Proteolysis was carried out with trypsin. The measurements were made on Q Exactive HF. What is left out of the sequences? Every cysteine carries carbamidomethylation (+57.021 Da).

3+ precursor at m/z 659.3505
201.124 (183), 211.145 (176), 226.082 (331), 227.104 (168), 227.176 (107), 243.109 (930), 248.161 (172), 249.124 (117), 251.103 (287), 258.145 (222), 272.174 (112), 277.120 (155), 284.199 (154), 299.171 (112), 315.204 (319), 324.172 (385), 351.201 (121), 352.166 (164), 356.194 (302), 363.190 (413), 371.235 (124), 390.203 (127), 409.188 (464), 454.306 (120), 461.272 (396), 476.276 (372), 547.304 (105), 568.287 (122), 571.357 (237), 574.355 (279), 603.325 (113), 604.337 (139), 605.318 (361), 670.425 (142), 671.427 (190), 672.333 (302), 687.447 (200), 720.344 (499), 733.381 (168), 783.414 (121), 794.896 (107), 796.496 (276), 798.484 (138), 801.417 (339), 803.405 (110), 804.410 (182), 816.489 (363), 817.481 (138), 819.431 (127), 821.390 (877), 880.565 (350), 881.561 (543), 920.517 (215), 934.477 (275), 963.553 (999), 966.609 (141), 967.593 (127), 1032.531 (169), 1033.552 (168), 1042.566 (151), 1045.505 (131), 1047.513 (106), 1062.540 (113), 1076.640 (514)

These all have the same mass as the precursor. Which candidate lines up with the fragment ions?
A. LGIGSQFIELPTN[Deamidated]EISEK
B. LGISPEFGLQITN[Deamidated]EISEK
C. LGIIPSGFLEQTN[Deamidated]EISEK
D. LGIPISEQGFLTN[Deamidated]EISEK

Candidate B. Matched b and y ions by option: 6 for A, 12 for B, 6 for C and 8 for D.

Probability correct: 99%
Identified fragments:
* 258.15 = y2-H2O
* 284.20 = b3
* 299.17 = internal-GLQ
* 352.17 = y6-NH3++
* 363.19 = y3
* 371.24 = b4
* 476.28 = y4
* 605.32 = y5
* 720.34 = y6
* 783.41 = b8-H2O
* 794.90 = y14-NH3++
* 801.42 = b8
* 803.41 = y14++
* 821.39 = y7
* 934.48 = y8
* 1042.57 = b10
* 1045.51 = y9-NH3
* 1062.54 = y9